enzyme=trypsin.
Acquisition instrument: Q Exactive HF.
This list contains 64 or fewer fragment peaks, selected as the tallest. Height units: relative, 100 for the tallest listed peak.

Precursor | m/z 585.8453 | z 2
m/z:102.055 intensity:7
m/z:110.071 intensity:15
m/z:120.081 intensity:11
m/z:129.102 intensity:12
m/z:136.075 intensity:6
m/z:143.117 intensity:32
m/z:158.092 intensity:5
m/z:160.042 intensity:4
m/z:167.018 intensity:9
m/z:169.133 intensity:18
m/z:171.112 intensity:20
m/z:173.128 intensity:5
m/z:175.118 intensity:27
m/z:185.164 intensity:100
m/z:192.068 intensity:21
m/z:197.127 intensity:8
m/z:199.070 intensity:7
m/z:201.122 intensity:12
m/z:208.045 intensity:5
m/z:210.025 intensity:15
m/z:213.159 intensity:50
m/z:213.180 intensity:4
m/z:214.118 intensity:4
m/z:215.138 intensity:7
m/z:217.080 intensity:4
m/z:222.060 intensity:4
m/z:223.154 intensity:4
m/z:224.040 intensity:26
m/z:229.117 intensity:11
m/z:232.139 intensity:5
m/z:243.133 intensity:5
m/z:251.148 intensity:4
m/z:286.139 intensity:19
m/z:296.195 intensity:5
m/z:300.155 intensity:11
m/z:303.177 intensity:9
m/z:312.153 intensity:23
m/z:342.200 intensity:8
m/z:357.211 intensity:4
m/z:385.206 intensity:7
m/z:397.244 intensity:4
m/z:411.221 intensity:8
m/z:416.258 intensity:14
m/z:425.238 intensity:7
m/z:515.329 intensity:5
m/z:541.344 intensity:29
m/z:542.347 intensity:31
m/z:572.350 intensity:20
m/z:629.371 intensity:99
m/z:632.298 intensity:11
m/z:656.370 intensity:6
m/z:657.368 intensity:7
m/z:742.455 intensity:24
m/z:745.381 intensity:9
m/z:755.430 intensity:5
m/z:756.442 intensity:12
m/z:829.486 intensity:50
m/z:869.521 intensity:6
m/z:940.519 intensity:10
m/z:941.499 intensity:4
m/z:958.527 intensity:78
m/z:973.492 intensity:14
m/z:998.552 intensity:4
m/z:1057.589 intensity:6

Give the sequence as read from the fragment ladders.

At charge 2+, a precursor m/z of 585.8453 gives a neutral mass of 1169.676 Da.

y series, reading in from the C-terminus, initial value water plus a proton (19.018):
y1 175.118: +156.100 = R
y2 232.139: +57.021 = G
y3 303.177: +71.038 = A
y4 416.258: +113.081 = L/I
y5 515.329: +99.071 = V
y6 572.350: +57.021 = G
y7 629.371: +57.021 = G
y8 742.455: +113.084 = L/I
y9 829.486: +87.031 = S
y10 958.527: +129.041 = E
y11 1057.589: +99.062 = V
Final y -> MH+: 113.09 = L/I

b-ion ladder, read starting at the N-terminus, from a single proton (1.007):
b2 213.159: +212.152 = a gap that could be L/I + V
b3 342.200: +129.041 = E
b 755.430: +413.230 = residues left unassigned

The matched peptide reads LVESLGGVLAGR and has a calculated mass of 1169.677 Da. The steps do not tell L from I, so the letters chosen there are not shown by the ladders.

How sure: very high, 99%
Fragment matches: y1 175.118, y2 232.139, y3 303.177, y4 416.258, y5 515.329, y6 572.350, y7 629.371, y8 742.455, y9 829.486, y10 958.527, y11 1057.589, b2 213.159, b3 342.200, b8 755.430, y1-NH3 158.092, y10-H2O 940.519, y10-NH3 941.499, b4-H2O 411.221, a2 185.164, internal LG-CO 143.117, internal LG 171.112, internal SL-CO 173.128, internal ES-H2O 199.070, internal SL 201.122, internal GGV 214.118, internal ES 217.080, internal VE 229.117, imm. E 102.055